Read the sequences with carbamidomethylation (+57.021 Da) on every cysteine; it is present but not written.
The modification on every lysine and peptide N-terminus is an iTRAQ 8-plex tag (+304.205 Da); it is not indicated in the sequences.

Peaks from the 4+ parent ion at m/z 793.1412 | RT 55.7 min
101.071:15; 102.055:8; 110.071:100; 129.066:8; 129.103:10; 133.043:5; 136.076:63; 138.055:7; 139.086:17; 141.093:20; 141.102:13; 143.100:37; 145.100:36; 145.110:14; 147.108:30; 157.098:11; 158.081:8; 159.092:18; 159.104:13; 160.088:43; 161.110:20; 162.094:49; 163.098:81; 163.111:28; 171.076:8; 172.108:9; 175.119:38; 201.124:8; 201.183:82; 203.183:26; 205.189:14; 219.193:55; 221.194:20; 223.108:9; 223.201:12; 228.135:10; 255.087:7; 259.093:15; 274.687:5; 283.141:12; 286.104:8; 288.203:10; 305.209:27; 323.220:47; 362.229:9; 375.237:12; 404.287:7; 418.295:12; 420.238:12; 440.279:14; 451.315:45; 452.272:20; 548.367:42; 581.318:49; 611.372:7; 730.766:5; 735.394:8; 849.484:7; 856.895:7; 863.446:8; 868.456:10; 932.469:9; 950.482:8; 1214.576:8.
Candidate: FEPGQSYAGVVQYSHSQMQEHVSLR isolated at M+1
Reliability: favoured
Alternatives: none
Measured neutral mass: 3168.536 Da (M+1 peak)
Assignments: 101.07 -> imm(Q) | 102.06 -> imm(E) | 110.07 -> imm(H) | 136.08 -> imm(Y) | 175.12 -> y(1) | 228.14 -> int. AGV | 283.14 -> int. PGQ | 288.20 -> y(2) | 305.21 -> tag ion | 375.24 -> y(3) | 452.27 -> b(1) | 581.32 -> b(2) | 611.37 -> y(5) | 735.39 -> b(4) | 856.90 -> y(14)-NH3^2 | 863.45 -> b(5) | 868.46 -> y(7) | 932.47 -> b(6)-H2O | 950.48 -> b(6) | 1214.58 -> y(10)

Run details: Origin (species): Homo sapiens. Recorded for this sample: material: uterosacral ligament connective tissue. Digestion of the proteins employed trypsin. MS used: Q Exactive.